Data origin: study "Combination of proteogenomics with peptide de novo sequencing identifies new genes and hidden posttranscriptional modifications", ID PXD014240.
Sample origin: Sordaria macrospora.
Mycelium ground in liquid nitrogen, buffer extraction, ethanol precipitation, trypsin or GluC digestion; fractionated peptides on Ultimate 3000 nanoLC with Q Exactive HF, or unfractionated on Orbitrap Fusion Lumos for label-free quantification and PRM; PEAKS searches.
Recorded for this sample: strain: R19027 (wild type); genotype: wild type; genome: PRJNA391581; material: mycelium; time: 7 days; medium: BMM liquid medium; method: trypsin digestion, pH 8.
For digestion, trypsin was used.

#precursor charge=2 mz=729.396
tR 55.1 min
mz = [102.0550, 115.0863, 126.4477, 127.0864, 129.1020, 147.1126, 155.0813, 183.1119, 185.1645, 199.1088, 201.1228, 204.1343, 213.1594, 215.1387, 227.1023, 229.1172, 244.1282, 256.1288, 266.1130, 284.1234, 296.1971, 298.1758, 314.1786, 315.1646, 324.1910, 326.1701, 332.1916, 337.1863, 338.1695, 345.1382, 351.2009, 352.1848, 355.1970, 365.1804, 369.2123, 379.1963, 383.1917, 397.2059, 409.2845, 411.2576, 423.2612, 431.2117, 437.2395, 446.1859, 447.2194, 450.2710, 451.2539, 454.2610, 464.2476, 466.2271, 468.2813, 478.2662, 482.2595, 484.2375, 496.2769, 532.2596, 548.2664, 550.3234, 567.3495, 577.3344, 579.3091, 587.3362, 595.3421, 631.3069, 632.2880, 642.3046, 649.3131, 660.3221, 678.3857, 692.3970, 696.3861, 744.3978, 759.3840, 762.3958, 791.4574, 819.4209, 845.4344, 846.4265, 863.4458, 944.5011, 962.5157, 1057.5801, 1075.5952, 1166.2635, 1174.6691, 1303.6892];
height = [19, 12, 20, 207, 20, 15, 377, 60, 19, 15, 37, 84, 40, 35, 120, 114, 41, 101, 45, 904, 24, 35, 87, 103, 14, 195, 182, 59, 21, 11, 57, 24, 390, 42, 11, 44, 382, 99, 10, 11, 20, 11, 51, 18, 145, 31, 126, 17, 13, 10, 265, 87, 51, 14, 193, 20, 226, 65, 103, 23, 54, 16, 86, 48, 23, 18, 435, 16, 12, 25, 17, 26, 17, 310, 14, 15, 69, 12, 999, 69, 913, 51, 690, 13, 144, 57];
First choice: GPEVLVTLTTDQGK (99%)
Molecular formula: C63H108N16O23 | Theoretical neutral mass: 1456.7773 Da | Share of listed intensity explained: 87% | Source protein: VWFA domain-containing protein (SMACR_00467, A0A8S9A381) | Residues: 58-71 | Measured neutral mass: 1456.777 Da | Residues whose order the peaks leave open: G1-P2
Fragment matches: 147.1126 = y(1), 204.1343 = y(2), 332.1916 = y(3), 447.2194 = y(4), 548.2664 = y(5), 649.3131 = y(6), 762.3958 = y(7), 863.4458 = y(8), 962.5157 = y(9), 1075.5952 = y(10), 1174.6691 = y(11), 155.0813 = b(2), 284.1234 = b(3), 383.1917 = b(4), 496.2769 = b(5), 595.3421 = b(6), 696.3861 = b(7), 129.1020 = y(1)-H2O, 315.1646 = y(3)-NH3, 631.3069 = y(6)-H2O, 632.2880 = y(6)-NH3, 845.4344 = y(8)-H2O, 846.4265 = y(8)-NH3, 944.5011 = y(9)-H2O, 1057.5801 = y(10)-H2O, 266.1130 = b(3)-H2O, 365.1804 = b(4)-H2O, 478.2662 = b(5)-H2O, 577.3344 = b(6)-H2O, 678.3857 = b(7)-H2O, 791.4574 = b(8)-H2O, 127.0864 = a(2), 256.1288 = a(3), 355.1970 = a(4), 468.2813 = a(5), 567.3495 = a(6), 183.1119 = internal VT-H2O, 185.1645 = internal VL-CO, 199.1088 = internal PE-CO, 201.1228 = internal VT, 213.1594 = internal VL, 215.1387 = internal TL, 227.1023 = internal PE, 229.1172 = internal EV, 326.1701 = internal PEV, 345.1382 = internal TDQ, 431.2117 = internal LTTD, 446.1859 = internal TTDQ, 102.0550 = Imm-E